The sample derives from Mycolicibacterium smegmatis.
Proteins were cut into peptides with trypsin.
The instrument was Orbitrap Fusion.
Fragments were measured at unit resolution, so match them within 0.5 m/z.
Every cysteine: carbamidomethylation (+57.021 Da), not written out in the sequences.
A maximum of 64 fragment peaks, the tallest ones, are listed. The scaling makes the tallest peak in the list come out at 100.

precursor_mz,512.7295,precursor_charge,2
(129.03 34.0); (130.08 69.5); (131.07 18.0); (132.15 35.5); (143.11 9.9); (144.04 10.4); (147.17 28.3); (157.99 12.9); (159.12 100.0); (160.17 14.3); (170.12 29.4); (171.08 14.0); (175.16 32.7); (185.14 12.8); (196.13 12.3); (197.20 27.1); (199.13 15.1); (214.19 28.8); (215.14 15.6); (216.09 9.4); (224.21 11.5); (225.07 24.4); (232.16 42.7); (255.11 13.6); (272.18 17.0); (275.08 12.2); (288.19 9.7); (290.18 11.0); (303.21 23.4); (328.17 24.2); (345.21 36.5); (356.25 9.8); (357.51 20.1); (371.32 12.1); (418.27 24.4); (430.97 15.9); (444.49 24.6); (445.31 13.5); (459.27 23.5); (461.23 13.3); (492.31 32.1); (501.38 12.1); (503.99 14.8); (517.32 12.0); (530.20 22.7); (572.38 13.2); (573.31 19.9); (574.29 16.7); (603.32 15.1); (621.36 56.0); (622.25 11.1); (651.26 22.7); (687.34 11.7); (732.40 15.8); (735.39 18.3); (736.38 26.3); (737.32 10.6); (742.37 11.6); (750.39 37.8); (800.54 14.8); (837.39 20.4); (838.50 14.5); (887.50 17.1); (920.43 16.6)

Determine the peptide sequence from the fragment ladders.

Neutral precursor mass: 1023.444 Da, from m/z 512.7295 at charge 2+.

y ladder (C-terminus first), start = water + proton (19.018):
y1 175.16: +156.14 = R
y2 288.19: +113.03 = L/I
y3 345.21: +57.02 = G
y4 492.31: +147.10 = F
y5 621.36: +129.05 = E
y6 750.39: +129.03 = E
Mass difference, last y ion to MH+: 274.06 = perhaps C(+57.02) + N, or H + H (order unknown)

Sequence with mass gaps: <gap 274.06>EEFGLR. L = Leu or Ile.

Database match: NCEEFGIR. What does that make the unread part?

Gap 274.06 -> NC(+57.02) (274.074)
The peptide's calculated mass is 1023.444 Da.

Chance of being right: 0.99
Peak annotations:
| m/z | ion |
|---|---|
| 175.16 | y(1) |
| 275.08 | b(2) |
| 288.19 | y(2) |
| 328.17 | y(3)-NH3 |
| 345.21 | y(3) |
| 492.31 | y(4) |
| 503.99 | precursor-H2O++ |
| 603.32 | y(5)-H2O |
| 621.36 | y(5) |
| 622.25 | y(5) isotope |
| 732.40 | y(6)-H2O |
| 750.39 | y(6) |